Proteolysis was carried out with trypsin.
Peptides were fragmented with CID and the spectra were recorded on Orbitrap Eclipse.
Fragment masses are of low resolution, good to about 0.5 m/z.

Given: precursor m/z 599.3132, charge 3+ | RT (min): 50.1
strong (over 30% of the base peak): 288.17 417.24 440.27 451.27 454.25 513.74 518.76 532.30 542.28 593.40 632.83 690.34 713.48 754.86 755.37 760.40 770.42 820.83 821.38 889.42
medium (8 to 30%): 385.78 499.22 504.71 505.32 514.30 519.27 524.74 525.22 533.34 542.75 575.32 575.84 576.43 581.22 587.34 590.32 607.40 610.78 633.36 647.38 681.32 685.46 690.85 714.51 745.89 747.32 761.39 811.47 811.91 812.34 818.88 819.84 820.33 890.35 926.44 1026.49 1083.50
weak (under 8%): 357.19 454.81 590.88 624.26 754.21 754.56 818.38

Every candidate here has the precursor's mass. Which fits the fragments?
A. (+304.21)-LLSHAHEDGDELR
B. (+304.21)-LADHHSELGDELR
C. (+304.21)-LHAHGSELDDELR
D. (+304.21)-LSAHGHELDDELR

D, (+304.21)-LSAHGHELDDELR.

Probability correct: 99%
What each peak is: 754.86 b11^2, 518.76 b7^2, 288.17 y2, 542.28 y9^2, 889.42 y7, 760.40 y6, 713.48 b4, 632.83 b9^2, 532.30 y4, 417.24 y3, 454.25 b6^2, 593.40 prec-18^3, 770.42 b5, 513.74 y8^2, 576.43 b3, 575.32 b8^2, 811.47 b12^2, 647.38 y5, 890.35 y7+i, 385.78 b5^2, 1083.50 y9, 745.89 b11-18^2, 714.51 b4+i, 1026.49 y8, 505.32 b2, 533.34 y4+i, 685.46 a4, 610.78 y10^2, 761.39 y6+i, 357.19 b4^2